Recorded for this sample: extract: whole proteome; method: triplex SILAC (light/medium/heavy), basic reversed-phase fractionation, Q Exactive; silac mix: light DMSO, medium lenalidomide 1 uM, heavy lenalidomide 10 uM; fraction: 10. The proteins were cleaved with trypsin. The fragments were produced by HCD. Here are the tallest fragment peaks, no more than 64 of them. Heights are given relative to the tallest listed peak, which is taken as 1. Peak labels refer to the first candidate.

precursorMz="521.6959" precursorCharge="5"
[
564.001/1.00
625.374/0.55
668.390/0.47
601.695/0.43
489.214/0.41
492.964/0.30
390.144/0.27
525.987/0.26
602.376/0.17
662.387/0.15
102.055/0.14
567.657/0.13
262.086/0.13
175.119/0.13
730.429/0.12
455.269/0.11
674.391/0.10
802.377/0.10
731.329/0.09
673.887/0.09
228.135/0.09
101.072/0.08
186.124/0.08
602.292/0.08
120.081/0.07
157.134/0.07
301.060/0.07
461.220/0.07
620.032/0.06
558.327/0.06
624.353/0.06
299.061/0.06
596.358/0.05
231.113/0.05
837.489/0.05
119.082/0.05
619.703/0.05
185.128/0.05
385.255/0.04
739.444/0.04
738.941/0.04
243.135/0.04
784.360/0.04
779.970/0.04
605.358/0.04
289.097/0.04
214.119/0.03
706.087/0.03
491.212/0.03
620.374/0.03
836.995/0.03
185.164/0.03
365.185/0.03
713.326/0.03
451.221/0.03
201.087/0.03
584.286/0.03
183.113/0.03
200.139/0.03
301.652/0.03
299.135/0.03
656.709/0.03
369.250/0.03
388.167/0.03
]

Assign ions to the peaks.
175.119 -> y1 +R | 385.255 -> y3 +PL | 455.269 -> y11+++ | 738.941 -> y12++ +L | 492.964 -> y12+++ | 525.987 -> y13+++ +V | 564.001 -> y14+++ +N | 601.695 -> y15+++ +L | 625.374 -> y16+++ +A | 668.390 -> y17+++ +E | 706.087 -> y18+++ +L | 262.086 -> b2 +TC[Carbamidomethyl] | 390.144 -> b3 +Q | 489.214 -> b4 +V | 602.292 -> b5 +L | 802.377 -> b7 +EA | 624.353 -> y10-NH3++ | 673.887 -> y11-NH3++ | 730.429 -> y12-NH3++ | 779.970 -> y13-NH3++ | 584.286 -> b5-H2O | 713.326 -> b6-H2O | 784.360 -> b7-H2O | 461.220 -> a4 | 157.134 -> int AL-CO | 185.128 -> int AL | 186.124 -> int NV-CO | 200.139 -> int QV-CO | 201.087 -> int EA | 214.119 -> int NV | 228.135 -> int QV | 243.135 -> int LE | 289.097 -> int C[Carbamidomethyl]Q | 388.167 -> int C[Carbamidomethyl]QV | 101.072 -> imm Q | 102.055 -> imm E | 674.391 -> y11-NH3++ M+1 | 739.444 -> y12++ M+1

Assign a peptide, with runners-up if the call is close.
TC[Carbamidomethyl]QVLEALNVLVNRPNIREPLR (near certain, 99%)